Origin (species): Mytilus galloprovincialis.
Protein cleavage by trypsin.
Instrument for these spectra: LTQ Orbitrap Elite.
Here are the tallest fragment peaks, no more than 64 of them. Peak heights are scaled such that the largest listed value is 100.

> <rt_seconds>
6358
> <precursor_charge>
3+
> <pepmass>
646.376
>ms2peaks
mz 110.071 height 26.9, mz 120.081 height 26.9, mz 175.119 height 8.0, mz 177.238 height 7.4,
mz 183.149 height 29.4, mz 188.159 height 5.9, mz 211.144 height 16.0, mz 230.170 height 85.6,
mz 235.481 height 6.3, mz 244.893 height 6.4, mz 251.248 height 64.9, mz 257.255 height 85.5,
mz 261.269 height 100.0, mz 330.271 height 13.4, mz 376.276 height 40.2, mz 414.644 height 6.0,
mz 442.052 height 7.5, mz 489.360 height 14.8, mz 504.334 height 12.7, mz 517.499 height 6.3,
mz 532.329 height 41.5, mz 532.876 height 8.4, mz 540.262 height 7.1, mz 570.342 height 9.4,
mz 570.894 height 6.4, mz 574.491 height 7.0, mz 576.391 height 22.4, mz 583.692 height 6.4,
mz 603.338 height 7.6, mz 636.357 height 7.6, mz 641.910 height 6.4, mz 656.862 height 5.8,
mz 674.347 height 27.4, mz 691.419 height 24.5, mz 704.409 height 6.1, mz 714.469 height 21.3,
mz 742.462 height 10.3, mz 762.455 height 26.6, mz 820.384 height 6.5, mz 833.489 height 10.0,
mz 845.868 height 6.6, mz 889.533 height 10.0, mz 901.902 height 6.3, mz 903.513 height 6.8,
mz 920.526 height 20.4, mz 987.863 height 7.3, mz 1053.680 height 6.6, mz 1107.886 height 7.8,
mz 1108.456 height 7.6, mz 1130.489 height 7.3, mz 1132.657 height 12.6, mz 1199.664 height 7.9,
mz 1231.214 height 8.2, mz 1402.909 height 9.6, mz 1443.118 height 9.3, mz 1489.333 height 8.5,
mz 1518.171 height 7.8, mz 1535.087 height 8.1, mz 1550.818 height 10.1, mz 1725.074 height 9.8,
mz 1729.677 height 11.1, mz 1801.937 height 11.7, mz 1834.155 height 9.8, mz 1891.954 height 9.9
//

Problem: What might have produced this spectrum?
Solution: SSK(+229.16)PIFQSAADSLK(+229.16)
Confidence in the match: very strong
Alternative assignments: none close

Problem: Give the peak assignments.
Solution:
- 120.08: imm(F)
- 230.17: tag ion
- 376.28: y1
- 489.36: y2
- 504.33: a3
- 532.33: b3
- 576.39: y3
- 691.42: y4
- 714.47: a5
- 742.46: b5
- 762.46: y5
- 833.49: y6
- 889.53: b6
- 920.53: y7